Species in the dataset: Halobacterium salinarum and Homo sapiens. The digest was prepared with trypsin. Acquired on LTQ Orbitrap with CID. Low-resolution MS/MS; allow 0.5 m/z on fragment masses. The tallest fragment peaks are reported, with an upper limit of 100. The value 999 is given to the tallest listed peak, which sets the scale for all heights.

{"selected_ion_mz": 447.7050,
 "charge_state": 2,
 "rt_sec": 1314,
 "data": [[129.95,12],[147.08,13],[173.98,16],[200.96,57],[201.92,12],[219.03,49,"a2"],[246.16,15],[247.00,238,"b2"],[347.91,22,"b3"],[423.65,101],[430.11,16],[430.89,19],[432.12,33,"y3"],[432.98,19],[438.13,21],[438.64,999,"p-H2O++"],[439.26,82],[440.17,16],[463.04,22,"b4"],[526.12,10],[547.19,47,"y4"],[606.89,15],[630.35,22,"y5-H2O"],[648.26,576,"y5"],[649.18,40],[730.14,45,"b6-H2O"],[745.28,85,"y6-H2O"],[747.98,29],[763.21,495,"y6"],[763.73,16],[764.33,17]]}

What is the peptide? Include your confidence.
* MDTDWVK: firm, 99%

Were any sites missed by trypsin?
None.